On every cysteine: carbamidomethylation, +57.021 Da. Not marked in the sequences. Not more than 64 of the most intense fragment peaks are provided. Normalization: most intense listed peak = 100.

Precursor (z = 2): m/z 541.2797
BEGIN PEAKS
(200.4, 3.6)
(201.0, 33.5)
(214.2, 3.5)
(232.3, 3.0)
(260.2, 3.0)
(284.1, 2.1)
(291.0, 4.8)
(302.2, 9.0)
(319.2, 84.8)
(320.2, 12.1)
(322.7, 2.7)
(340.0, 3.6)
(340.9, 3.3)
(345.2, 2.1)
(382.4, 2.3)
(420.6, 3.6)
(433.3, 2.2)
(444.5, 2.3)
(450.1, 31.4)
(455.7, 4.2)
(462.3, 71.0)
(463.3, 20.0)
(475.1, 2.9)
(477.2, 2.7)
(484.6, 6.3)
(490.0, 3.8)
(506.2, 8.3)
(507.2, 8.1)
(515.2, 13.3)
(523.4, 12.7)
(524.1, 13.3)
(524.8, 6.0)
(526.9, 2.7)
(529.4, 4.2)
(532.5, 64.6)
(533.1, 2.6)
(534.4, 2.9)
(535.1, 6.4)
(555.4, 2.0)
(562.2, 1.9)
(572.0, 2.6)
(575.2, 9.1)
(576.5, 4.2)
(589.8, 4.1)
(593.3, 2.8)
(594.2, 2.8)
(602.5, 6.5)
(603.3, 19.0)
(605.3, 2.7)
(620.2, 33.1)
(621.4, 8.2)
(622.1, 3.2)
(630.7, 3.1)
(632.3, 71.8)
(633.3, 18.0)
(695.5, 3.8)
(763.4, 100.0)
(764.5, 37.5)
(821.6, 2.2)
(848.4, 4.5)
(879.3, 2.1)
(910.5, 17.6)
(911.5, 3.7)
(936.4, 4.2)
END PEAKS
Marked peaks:
462.3: y4
575.2: y5
632.3: y6
763.4: y7
910.5: y8
319.2: b3
450.1: b4
620.2: b6
201.0: y2-NH3
302.2: b3-NH3
433.3: b4-NH3
490.0: b5-NH3
603.3: b6-NH3
291.0: a3
532.5: precursor-H2O++
463.3: y4 iso1
633.3: y6 iso1
764.5: y7 iso1
911.5: y8 iso1
Putative peptide: NGFMGIPFAK (99%)
PTMs: none
Intensity explained: 76%
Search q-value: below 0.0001
From protein: Acyl-CoA dehydrogenase (B2M23_01180, A0AAC9W1U1)
Location: 48-57
Stretches of unproven order: N1-G2, P7-K10

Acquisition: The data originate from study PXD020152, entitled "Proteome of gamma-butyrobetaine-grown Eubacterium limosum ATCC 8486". In terms of species, the sample is from Eubacterium limosum. Sample conditions: strain: ATCC 8486; genome: CP019962.1; material: cells; treatment: gamma-butyrobetaine as growth substrate; dose: 50 mM; medium: defined anaerobic low salt medium. Digestion enzyme: trypsin. Instrument used: Orbitrap Fusion. MS2 resolution: low (0.5 m/z tolerance).